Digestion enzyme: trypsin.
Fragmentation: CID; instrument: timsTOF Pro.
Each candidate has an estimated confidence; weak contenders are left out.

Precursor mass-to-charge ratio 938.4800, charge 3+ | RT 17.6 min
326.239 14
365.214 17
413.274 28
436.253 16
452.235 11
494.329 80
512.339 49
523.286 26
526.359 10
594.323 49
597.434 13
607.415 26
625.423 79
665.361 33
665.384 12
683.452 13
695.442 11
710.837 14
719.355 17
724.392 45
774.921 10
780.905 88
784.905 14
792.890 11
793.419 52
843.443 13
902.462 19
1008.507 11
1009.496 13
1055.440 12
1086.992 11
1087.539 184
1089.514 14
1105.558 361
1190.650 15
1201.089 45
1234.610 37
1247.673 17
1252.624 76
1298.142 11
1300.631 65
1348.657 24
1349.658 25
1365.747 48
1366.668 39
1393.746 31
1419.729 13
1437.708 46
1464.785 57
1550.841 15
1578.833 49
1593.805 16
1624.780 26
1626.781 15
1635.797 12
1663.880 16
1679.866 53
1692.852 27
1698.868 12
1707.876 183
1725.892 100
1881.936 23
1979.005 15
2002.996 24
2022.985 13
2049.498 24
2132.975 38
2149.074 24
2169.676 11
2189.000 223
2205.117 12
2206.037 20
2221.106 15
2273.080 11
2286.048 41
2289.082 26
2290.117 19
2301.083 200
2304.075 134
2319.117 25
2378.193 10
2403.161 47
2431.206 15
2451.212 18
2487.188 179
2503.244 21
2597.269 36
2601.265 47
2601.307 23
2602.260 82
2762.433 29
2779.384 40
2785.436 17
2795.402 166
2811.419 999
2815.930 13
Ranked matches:
1) VLLSVLGN[Ammonia-loss]HQGAGFANFPSQQAASAFAK (0.45)
2) VLLSVLGNHQ[Ammonia-loss]GAGFANFPSQQAASAFAK (0.25)
3) other (0.30)
Measured neutral mass: 2812.418 Da
Annotated peaks for the first candidate: [(326.239, "b3"), (365.214, "y3"), (413.274, "b4"), (436.253, "y4"), (452.235, "y9-18^2"), (494.329, "b5-18"), (512.339, "b5"), (523.286, "y5"), (594.323, "y6"), (597.434, "a6"), (607.415, "b6-18"), (625.423, "b6"), (665.361, "y7"), (710.837, "y14-17^2"), (719.355, "y14^2"), (724.392, "b15^2"), (792.890, "y15^2"), (793.419, "y8"), (1008.507, "y10"), (1087.539, "y11-18"), (1105.558, "y11"), (1201.089, "y24^2"), (1234.610, "y12-18"), (1252.624, "y12"), (1348.657, "y13-18"), (1349.658, "y13-17"), (1366.668, "y13"), (1437.708, "y14"), (1624.780, "y16-17"), (2002.996, "b20-18"), (2149.074, "b21"), (2189.000, "y22"), (2378.193, "b24"), (2431.206, "b25-18"), (2601.265, "y26"), (2602.260, "y26 M+1")]